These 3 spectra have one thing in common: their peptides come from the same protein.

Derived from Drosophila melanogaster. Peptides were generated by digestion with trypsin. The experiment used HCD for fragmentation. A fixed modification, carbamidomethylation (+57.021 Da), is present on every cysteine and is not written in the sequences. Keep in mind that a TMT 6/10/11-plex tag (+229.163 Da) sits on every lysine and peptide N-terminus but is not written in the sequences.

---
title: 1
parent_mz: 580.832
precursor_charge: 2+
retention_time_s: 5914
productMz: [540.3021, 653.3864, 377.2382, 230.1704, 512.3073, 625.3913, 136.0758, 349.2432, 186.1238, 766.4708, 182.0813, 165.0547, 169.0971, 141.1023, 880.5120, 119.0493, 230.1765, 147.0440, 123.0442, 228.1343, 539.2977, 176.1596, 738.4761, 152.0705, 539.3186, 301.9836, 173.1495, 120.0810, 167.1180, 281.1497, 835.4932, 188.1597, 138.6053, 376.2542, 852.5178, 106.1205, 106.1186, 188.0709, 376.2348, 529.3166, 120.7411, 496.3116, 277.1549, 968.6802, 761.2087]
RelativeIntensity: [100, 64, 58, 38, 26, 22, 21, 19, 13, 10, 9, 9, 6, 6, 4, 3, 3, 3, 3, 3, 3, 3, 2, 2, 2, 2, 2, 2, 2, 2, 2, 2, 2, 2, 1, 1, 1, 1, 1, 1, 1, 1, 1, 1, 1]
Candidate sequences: {"FYLINVY": "confident"}
Fragment assignments:
Imm-F 120.0810
Imm-Y 136.0758
y1 182.0813
int IN 228.1343
intact tag 230.1704
int YL 277.1549
y2 281.1497
a1 349.2432
b1 377.2382
a2 512.3073
b2 540.3021
a3 625.3913
b3 653.3864
a4 738.4761
b4 766.4708
a5 852.5178
b5 880.5120

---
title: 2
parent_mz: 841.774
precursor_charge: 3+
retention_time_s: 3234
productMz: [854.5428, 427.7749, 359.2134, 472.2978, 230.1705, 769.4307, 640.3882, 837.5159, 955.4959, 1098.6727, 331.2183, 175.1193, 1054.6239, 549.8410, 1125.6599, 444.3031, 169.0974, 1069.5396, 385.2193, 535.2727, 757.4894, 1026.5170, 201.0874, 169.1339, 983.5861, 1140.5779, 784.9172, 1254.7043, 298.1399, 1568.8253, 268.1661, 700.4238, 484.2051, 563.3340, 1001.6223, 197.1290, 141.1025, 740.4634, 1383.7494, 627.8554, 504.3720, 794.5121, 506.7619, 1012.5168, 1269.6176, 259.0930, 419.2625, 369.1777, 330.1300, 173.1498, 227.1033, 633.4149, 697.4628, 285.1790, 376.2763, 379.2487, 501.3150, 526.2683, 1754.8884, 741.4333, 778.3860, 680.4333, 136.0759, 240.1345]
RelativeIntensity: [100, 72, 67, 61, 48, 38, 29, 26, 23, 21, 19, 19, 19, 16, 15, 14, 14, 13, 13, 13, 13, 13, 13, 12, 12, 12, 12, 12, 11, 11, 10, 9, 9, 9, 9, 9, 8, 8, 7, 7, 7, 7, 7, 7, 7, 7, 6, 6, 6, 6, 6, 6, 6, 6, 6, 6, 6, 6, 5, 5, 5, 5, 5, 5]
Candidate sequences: {"ELPAEAN(deam)GGAEEAAEPPKQR": "confident"}
Fragment assignments:
int PA-CO 141.1025
int PA 169.0974
y1 175.1193
int AE 201.0874
int EP 227.1033
intact tag 230.1705
int EE 259.0930
int PAE 298.1399
int AEE 330.1300
a1 331.2183
b1 359.2134
int PAEA 369.1777
y4^2+ 379.2487
y5-NH3^2+ 419.2625
y5^2+ 427.7749
a2 444.3031
b2 472.2978
int PAEAN(deam) 484.2051
y8^2+ 563.3340
y9^2+ 627.8554
b4 640.3882
int PPKQ 680.4333
y4-NH3 740.4634
a5 741.4333
y4 757.4894
b5 769.4307
y13^2+ 784.9172
y5-NH3 837.5159
y5 854.5428
b7 955.4959
y6 983.5861
b8 1012.5168
y18^2+ 1026.5170
y7 1054.6239
b9 1069.5396
y8 1125.6599
b10 1140.5779
y9 1254.7043
b11 1269.6176
y10 1383.7494
y13 1568.8253
y15 1754.8884

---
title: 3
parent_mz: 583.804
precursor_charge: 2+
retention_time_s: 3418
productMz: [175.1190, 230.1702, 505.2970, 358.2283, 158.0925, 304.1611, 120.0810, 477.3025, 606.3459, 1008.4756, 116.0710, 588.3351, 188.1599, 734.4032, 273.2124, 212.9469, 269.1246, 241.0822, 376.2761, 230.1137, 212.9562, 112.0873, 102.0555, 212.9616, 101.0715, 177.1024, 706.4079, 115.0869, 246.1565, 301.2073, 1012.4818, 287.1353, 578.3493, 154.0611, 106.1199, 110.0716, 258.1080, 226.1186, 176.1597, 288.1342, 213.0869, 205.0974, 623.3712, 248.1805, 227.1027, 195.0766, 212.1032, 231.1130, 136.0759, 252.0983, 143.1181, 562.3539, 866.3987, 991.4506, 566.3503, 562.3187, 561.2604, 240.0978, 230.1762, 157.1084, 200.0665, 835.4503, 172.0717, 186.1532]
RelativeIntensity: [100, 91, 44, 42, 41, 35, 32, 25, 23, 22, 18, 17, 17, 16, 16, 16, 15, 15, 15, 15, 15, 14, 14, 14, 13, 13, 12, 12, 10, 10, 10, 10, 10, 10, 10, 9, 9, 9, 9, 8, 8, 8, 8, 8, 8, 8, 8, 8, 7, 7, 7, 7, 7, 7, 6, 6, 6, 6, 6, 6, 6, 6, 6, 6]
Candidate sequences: {"AGFTQEER": "confident"}
Fragment assignments:
Imm-Q 101.0715
Imm-E 102.0555
Imm-R-NH3 112.0873
Imm-F 120.0810
y1-H2O 157.1084
y1-NH3 158.0925
y1 175.1190
int GF-CO 177.1024
int GF 205.0974
int TQ-H2O 212.1032
int TQ 230.1137
intact tag 230.1702
int QE-H2O 240.0978
int QE 258.1080
a1 273.2124
y2-NH3 287.1353
b1 301.2073
y2 304.1611
b2 358.2283
a3 477.3025
b3 505.2970
y4 561.2604
a4 578.3493
b4-H2O 588.3351
b4 606.3459
a5 706.4079
b5 734.4032
y7 866.3987

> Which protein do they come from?
Recombination repair protein 1 (Rrp1, P27864).

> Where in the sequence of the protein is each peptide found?
ELPAEANGGAEEAAEPPKQR (165-184), FYLINVY (527-533), AGFTQEER (592-599).

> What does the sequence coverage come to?
Out of 679 residues, 35; that is 5%.